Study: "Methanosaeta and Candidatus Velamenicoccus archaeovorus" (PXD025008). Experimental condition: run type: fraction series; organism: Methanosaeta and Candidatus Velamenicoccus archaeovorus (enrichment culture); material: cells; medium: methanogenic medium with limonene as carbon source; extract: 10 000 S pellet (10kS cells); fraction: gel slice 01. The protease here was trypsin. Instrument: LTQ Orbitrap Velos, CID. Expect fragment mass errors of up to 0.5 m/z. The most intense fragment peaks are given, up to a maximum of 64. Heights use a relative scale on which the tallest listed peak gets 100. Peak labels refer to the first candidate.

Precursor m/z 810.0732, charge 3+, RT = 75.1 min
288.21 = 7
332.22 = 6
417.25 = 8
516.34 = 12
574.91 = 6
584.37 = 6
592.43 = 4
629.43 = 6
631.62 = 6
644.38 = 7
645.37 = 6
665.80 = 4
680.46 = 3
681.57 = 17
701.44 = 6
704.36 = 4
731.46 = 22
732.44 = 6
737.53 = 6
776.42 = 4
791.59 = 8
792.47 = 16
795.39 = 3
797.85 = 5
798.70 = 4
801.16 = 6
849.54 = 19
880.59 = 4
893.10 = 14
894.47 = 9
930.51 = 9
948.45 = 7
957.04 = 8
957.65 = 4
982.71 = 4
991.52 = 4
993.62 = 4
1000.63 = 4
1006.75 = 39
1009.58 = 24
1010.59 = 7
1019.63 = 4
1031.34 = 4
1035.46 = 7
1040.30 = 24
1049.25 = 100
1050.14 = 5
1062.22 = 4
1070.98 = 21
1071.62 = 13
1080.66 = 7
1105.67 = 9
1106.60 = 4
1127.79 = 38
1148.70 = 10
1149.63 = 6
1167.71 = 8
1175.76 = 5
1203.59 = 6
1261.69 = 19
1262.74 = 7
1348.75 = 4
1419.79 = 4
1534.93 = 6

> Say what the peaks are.
1049.25	y19^2
1006.75	b19^2
1127.79	b21^2
1009.58	y8
1040.30	y19-H2O^2
731.46	y6
1070.98	b20^2
849.54	b8 or b16^2
1261.69	b12
893.10	b17^2
516.34	y4 or b5
1148.70	b11
1105.67	y20^2
894.47	y7
957.04	y17^2 or b18^2
417.25	y3
1167.71	y10
1080.66	y9
288.21	y2
1010.59	y8 isotope
644.38	y5
1035.46	b10
1262.74	b12 isotope
732.44	y6 isotope
332.22	b3
574.91	b11^2
1534.93	b15
701.44	b14-H2O^2
584.37	y10^2
1000.63	y18^2
1419.79	b14
1348.75	b13
1062.22	b20-H2O^2

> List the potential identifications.
AFLPSEGFDALLSADYSQVELR
Probability: 99%

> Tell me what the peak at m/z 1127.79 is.
The annotation at m/z 1127.79 is b21^2, which stands for the first 21 residues (AFLPSEGFDALLSADYSQVEL), charge 2+.

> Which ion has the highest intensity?
m/z 1049.25 corresponds to y19^2, i.e. the last 19 residues (PSEGFDALLSADYSQVELR), charge 2+.